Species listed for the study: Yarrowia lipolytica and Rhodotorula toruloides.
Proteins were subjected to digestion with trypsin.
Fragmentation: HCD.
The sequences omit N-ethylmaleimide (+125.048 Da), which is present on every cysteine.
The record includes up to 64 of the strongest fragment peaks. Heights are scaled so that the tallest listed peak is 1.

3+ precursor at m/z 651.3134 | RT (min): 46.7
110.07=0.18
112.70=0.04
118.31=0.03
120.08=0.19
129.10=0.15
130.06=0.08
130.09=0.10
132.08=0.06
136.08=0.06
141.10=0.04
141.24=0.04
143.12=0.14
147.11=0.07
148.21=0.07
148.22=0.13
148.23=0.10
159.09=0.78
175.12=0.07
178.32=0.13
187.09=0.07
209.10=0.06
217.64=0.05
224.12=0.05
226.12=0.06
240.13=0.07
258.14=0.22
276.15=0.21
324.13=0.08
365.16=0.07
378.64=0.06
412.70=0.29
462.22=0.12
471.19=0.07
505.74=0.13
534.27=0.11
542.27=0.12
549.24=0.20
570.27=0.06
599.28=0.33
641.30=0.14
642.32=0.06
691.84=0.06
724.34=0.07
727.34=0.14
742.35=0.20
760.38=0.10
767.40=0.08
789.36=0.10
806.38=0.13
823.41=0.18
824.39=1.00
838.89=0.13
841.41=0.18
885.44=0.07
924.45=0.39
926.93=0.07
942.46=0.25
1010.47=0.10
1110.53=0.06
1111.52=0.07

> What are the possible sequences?
#1 VAFDHATVTWPQHADEK [firm, 99%]

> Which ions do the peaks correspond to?
824.39 (y7), 159.09 (immonium W), 924.45 (b9-H2O), 599.28 (y5), 412.70 (y7²⁺), 942.46 (b9), 258.14 (y2-H2O), 276.15 (y2), 549.24 (int. PQHAD), 742.35 (b7), 120.08 (immonium F), 841.41 (b8), 823.41 (b8-H2O), 110.07 (immonium H), 129.10 (y1-H2O), 143.12 (a2), 641.30 (b6), 727.34 (y6), 505.74 (y8²⁺), 806.38 (y7-H2O), 838.89 (b15²⁺), 542.27 (a5), 462.22 (y4), 130.09 (y1-NH3), 1010.47 (y8), 760.38 (y13²⁺), 324.13 (int. DHA), 1111.52 (y9), 926.93 (y16²⁺), 147.11 (y1), 724.34 (b7-H2O), 187.09 (y3-H2O²⁺), 226.12 (int. PQ), 1110.53 (b10-H2O), 209.10 (int. HA), 570.27 (b5), 691.84 (y12²⁺)

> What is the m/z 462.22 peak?
The annotation at m/z 462.22 is y4, which stands for the last 4 residues (ADEK), charge 1+.

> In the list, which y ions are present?
y1, y2, y4, y5, y6, y7, y8, y9, y12, y13 and y16.

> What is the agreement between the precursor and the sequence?
Taking 651.3148 as the calculated m/z, the error equals -2.1 ppm.

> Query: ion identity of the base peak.
m/z 824.39 is labelled y7, which refers to the last 7 residues (PQHADEK), charge 1+.